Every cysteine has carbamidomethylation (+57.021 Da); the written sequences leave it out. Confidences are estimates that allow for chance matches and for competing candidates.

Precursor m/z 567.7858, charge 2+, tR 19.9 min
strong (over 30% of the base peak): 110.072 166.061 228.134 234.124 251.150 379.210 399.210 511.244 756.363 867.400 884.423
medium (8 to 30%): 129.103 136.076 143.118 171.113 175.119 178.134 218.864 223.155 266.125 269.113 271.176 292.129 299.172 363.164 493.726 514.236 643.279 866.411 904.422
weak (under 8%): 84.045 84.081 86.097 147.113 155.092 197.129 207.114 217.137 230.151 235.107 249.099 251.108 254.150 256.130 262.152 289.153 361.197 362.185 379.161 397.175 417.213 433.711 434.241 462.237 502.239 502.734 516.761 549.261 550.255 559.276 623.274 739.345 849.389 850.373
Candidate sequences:
1. IHQLEDHSR (prob. 99%)
Mods: none | Formula: C47H75N17O16 | Precursor mass error: -0.6 ppm | Share of listed intensity explained: 56% | Protein match: Titin (sls, Q9I7U4) | Residues: 1801-1809 | Neutral mass: 1133.557 Da
Annotated peaks: 251.150 b_2, 884.423 y_7, 511.244 y_8²⁺, 110.072 imm. H, 399.210 y_3, 756.363 y_6, 867.400 y_7-NH3, 379.210 b_3, 866.411 y_7-H2O, 223.155 a_2, 643.279 y_5, 175.119 y_1, 266.125 int(HQ), 514.236 y_4, 86.097 imm. L/I, 361.197 b_3-H2O, 262.152 y_2, 502.734 y_8-NH3²⁺, 559.276 prec-NH3²⁺, 502.239 y_8-H2O²⁺, 433.711 y_7-H2O²⁺, 84.045 imm. E-H2O, 362.185 b_3-NH3

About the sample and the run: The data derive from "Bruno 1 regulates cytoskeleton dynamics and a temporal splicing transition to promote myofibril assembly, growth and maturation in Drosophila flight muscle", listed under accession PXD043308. The sample comes from Drosophila melanogaster. Sample details: material: flight muscle. The enzyme used for digestion was trypsin. Setup: Q Exactive HF, HCD.